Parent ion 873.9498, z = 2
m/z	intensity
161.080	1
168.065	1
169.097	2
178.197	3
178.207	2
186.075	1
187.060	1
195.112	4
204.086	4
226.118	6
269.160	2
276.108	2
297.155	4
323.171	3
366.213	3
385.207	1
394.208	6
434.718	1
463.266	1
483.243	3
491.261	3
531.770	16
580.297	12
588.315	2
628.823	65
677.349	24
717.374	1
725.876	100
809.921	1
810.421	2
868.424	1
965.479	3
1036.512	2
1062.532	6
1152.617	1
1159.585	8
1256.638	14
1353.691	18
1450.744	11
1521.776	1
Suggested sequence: GAPAPPPPPPPPSGGRPNS
Confidence: 0.99
Other possibilities: none close
Calculated monoisotopic mass: 1745.8849 Da
Error: +0.1 ppm
Matched intensity: 93%
Bond coverage: 9 of 18
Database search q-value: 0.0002
Fragment ions:
161.080	1	unassigned
168.065	1	unassigned
169.097	2	internal-AP
178.197	3	unassigned
178.207	2	unassigned
186.075	1	unassigned
187.060	1	unassigned
195.112	4	internal-PP
204.086	4	unassigned
226.118	6	b3
269.160	2	a4
276.108	2	unassigned
297.155	4	b4
323.171	3	unassigned
366.213	3	a5
385.207	1	unassigned
394.208	6	b5
434.718	1	y9^2+
463.266	1	a6
483.243	3	y10^2+
491.261	3	b6
531.770	16	y11^2+
580.297	12	y12^2+
588.315	2	b7
628.823	65	y13^2+
677.349	24	y14^2+
717.374	1	unassigned
725.876	100	y15^2+
809.921	1	y17^2+
810.421	2	y17^2+ 13C
868.424	1	y9
965.479	3	y10
1036.512	2	unassigned
1062.532	6	y11
1152.617	1	unassigned
1159.585	8	y12
1256.638	14	y13
1353.691	18	y14
1450.744	11	y15
1521.776	1	y16

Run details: Origin (species): Physcomitrium patens. Peptidomic mass spectrometry of the moss Physcomitrella patens was used to validate translation of small open reading frames predicted in long non-coding RNAs. Sample details: material: gametophore; extract: endogenous peptides. The analysis was done without digesting the sample with a protease. Acquired on Q Exactive HF with HCD.